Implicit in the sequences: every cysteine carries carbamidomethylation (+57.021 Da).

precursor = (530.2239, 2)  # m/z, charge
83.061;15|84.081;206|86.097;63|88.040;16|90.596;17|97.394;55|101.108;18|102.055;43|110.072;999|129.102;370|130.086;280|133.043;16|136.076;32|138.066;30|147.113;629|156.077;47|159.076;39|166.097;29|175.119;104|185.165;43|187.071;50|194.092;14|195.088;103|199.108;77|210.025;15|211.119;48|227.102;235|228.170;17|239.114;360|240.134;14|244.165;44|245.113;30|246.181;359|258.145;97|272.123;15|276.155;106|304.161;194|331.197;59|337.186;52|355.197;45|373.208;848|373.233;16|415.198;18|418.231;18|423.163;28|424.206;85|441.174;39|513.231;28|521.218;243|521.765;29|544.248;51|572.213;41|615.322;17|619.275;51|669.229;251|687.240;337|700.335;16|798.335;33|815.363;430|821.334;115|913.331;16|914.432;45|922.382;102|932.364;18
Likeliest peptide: HTSDMDPEK 0.99
PTMs: none
Precursor mass error: -0.6 ppm
Protein: Arginine kinase (PLOB_00011078, A0ABN8QZ33)
Residues: 493-501
Annotation:
83.061;15 [?]|84.081;206 [immonium K-NH3]|86.097;63 [?]|88.040;16 [immonium D]|90.596;17 [?]|97.394;55 [?]|101.108;18 [immonium K]|102.055;43 [immonium E]|110.072;999 [immonium H]|129.102;370 [y1-H2O]|130.086;280 [y1-NH3]|133.043;16 [?]|136.076;32 [?]|138.066;30 [?]|147.113;629 [y1]|156.077;47 [?]|159.076;39 [?]|166.097;29 [?]|175.119;104 [?]|185.165;43 [?]|187.071;50 [?]|194.092;14 [?]|195.088;103 [?]|199.108;77 [int. PE-CO]|210.025;15 [?]|211.119;48 [a2]|227.102;235 [int. PE]|228.170;17 [?]|239.114;360 [b2]|240.134;14 [?]|244.165;44 [?]|245.113;30 [?]|246.181;359 [?]|258.145;97 [y2-H2O]|272.123;15 [?]|276.155;106 [y2]|304.161;194 [?]|331.197;59 [?]|337.186;52 [?]|355.197;45 [y3-H2O]|373.208;848 [y3]|373.233;16 [?]|415.198;18 [?]|418.231;18 [?]|423.163;28 [b4-H2O]|424.206;85 [?]|441.174;39 [b4]|513.231;28 [?]|521.218;243 [parent-H2O²⁺]|521.765;29 [?]|544.248;51 [?]|572.213;41 [b5]|615.322;17 [?]|619.275;51 [y5]|669.229;251 [b6-H2O]|687.240;337 [b6]|700.335;16 [?]|798.335;33 [?]|815.363;430 [?]|821.334;115 [y7]|913.331;16 [b8]|914.432;45 [?]|922.382;102 [y8]|932.364;18 [?]
Likely interfering peptide: RDGSQVGDVK/2 at m/z 530.77, with y2 246.181, y4 418.231, b5 544.248, b7 700.335, b8 815.363, b9 914.432

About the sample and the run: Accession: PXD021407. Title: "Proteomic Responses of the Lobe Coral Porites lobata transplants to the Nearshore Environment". The analysed material came from Porites lobata. Experimental condition: material: coral fragment; extract: host S9 post-mitochondrial protein fraction, tryptic digest. Protein cleavage by trypsin. MS/MS on Q Exactive, fragmentation by HCD.